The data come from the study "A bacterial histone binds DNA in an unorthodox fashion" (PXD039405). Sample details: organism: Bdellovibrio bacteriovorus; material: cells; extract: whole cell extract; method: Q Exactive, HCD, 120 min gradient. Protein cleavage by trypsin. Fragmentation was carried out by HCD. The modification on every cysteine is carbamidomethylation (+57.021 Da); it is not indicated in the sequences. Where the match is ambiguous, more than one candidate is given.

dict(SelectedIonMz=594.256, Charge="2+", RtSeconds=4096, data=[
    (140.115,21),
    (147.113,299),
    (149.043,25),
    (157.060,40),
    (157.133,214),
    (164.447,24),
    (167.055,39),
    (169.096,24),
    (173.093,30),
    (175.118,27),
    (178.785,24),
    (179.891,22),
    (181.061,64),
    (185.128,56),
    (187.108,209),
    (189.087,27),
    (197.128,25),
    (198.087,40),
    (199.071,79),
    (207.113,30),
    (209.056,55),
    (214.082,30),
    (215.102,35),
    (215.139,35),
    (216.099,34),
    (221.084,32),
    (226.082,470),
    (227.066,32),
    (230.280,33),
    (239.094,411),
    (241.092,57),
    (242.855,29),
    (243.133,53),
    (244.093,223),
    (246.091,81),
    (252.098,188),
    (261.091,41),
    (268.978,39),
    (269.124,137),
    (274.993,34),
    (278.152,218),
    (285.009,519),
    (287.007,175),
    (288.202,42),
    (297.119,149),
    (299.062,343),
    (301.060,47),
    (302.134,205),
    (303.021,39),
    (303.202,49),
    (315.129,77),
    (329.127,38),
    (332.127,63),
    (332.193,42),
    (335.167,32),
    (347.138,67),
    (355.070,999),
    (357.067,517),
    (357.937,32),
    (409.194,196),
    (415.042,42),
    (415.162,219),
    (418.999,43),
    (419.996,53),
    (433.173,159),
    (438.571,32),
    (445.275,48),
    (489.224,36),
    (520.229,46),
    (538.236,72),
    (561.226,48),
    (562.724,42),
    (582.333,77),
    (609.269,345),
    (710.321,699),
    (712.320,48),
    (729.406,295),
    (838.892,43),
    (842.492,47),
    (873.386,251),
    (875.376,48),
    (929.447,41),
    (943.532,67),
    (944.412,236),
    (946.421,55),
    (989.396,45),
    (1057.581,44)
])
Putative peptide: ENAYTAEMMK
Probability: 99%
PTMs: none | Chemical formula: C49H78N12O18S2 | Bond coverage: 8 of 9 | Protein match: PtrB protein (ptrB, Q6MII2) | Protein positions: 62-71 | Residues whose order the peaks leave open: E1-N2
Marked peaks: y1 147.11, y2 278.15, y3 409.19, y4 538.24, y5 609.27, y6 710.32, y7 873.39, y8 944.41, b2 244.09, b3 315.13, y4-H2O 520.23, b2-H2O 226.08, b2-NH3 227.07, b3-H2O 297.12, b5-H2O 561.23, a2 216.10, int(TAE) 302.13, int(AEM) 332.13, int(TAEM) 433.17